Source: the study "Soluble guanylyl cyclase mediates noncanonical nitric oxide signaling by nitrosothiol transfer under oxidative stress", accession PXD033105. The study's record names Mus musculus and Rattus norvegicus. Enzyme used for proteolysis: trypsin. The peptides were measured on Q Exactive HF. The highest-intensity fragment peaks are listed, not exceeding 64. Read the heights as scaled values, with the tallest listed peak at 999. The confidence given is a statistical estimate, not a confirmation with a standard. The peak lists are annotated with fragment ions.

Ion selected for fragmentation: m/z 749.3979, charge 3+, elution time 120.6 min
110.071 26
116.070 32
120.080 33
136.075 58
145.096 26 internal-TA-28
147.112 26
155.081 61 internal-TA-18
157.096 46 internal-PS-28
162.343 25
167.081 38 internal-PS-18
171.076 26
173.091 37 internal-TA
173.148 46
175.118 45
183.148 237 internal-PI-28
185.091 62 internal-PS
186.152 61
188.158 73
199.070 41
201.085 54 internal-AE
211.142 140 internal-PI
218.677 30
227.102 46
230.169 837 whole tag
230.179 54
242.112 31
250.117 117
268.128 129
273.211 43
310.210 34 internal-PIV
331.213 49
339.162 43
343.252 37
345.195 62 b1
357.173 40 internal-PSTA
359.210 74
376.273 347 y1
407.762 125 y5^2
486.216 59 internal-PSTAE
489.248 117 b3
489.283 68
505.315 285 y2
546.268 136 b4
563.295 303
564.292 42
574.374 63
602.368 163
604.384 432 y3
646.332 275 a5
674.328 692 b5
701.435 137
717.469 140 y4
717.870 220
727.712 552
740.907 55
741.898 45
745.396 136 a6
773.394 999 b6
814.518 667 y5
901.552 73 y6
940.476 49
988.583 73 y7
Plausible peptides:
#1 (tmt)-DGSGQVPSTAESSPIVEK(tmt) 0.99
Modified residues: a TMT 6/10/11-plex tag on the N-terminus and a TMT 6/10/11-plex tag on K18; Calculated mass: 2245.1844 Da; Precursor mass error: -5.6 ppm; Matched intensity: 69%; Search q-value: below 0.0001; Residues whose order the peaks leave open: G2-S3, P7-E11